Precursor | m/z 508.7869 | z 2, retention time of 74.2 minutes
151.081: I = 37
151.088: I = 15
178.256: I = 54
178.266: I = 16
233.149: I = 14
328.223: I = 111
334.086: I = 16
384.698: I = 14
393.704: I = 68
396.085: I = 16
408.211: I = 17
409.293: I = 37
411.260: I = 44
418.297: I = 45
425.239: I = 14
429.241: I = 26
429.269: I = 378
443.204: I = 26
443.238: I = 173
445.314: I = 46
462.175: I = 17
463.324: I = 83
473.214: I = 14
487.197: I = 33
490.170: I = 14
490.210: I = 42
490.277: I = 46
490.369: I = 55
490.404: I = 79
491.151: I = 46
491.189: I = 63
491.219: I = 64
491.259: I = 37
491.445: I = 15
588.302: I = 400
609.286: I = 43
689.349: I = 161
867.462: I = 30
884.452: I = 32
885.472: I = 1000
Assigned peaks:
y3 +PVL 328.22
y4 +T 429.27
b4 425.24
b5 +Y 588.30
b6 +T 689.35
b8 +PV 885.47
y4-H2O 411.26
b8-H2O 867.46
Interpretation: VPEVYTPVL [near certain]
Molecular formula: C49H77N9O14 | Monoisotopic mass: 1015.5590 Da | Precursor mass error: +0.2 ppm | Cleavages seen: 4 of 8 | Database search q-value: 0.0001 | Taxon: Homo sapiens | Residues whose order the peaks leave open: V1-V4, P7-V8

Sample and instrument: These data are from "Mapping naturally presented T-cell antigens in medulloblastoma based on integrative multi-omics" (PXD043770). Sample from Homo sapiens. Undigested sample; no protease applied. Spectra were recorded on Orbitrap Fusion Lumos using CID fragmentation.